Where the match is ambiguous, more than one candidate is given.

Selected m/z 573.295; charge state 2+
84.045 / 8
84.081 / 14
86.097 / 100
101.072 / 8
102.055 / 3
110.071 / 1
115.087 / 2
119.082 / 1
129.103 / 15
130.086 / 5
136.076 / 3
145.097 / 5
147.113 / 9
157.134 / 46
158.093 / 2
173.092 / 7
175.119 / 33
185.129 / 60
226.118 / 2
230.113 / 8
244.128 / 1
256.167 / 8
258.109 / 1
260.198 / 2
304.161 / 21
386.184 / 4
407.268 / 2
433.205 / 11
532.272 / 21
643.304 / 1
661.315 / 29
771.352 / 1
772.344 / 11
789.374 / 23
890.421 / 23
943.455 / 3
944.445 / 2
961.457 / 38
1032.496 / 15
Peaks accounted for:
m/z 175.119: y1
m/z 304.161: y2
m/z 433.205: y3
m/z 532.272: y4
m/z 661.315: y5
m/z 789.374: y6
m/z 890.421: y7
m/z 961.457: y8
m/z 1032.496: y9
m/z 185.129: b2
m/z 256.167: b3
m/z 158.093: y1-NH3
m/z 643.304: y5-H2O
m/z 772.344: y6-NH3
m/z 386.184: y6-H2O++
m/z 943.455: y8-H2O
m/z 157.134: a2
m/z 145.097: int. AT-CO
m/z 173.092: int. AT
m/z 226.118: int. AAT-H2O
m/z 230.113: int. TQ
m/z 244.128: int. AAT
m/z 258.109: int. QE
m/z 84.045: imm(E-H2O)
m/z 86.097: imm(L/I)
m/z 101.072: imm(Q)
m/z 102.055: imm(E)
Candidates, best first:
1) LAATQEVEER - 0.99
Theoretical neutral mass: 1144.5724 Da
Backbone bonds with an ion: 9 of 9
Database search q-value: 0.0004
Taxon: Leishmania mexicana
Precursor neutral mass: 1144.575 Da
Order taken from the database: none

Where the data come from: Source organism: Leishmania mexicana MHOM/GT/2001/U1103. The sample: run type: fraction series; time: promastigote stage; material: deflagellated cell bodies; extract: detergent-soluble (1% octylglucoside supernatant); fraction: gel slice 3. For digestion, trypsin was used. Spectra were acquired on Q Exactive.